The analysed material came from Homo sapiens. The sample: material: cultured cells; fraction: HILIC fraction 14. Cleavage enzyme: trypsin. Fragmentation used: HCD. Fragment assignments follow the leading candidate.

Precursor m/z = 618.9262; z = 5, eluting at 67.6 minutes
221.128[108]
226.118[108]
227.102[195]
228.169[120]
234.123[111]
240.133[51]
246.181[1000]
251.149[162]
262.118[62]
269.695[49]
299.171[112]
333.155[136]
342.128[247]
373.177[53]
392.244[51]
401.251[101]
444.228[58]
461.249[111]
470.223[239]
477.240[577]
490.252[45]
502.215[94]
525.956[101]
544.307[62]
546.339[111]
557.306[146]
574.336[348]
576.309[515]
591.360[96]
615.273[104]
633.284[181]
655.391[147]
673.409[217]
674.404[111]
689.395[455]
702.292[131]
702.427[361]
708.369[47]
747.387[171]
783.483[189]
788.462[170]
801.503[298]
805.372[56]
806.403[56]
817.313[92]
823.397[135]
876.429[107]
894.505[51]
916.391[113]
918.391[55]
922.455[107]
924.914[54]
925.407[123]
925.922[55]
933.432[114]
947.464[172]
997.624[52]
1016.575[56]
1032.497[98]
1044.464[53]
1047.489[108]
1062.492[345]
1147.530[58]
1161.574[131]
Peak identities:
- 246.181: y2 +VK
- 490.252: y4 +ED
- 747.387: y6 +EK
- 876.429: y7 +E
- 947.464: y8 +A
- 1062.492: y9 +D
- 1047.489: y18^2
- 461.249: b4
- 574.336: b5 +L
- 702.427: b6 +K
- 801.503: b7 +V
- 401.251: b7^2
- 997.624: b9 +PV
- 228.169: y2-H2O
- 444.228: b4-NH3
- 557.306: b5-NH3
- 783.483: b7-H2O
- 392.244: b7-H2O^2
- 546.339: a5
- 299.171: internal NAL
- 333.155: internal FNA
- 342.128: internal PED
- 470.223: internal PEDK
- 502.215: internal EKED
- 633.284: internal PEDKY
Possible sequences: {"KFNALKVPVPEDKYTAQVDAEEKEDVK": "90%"}
Modifications: none | Molecular formula: C138H220N34O46 | Matched intensity: 49% | Protein match: ATP synthase peripheral stalk subunit d, mitochondrial (ATP5PD, O75947) | Protein's organism: Homo sapiens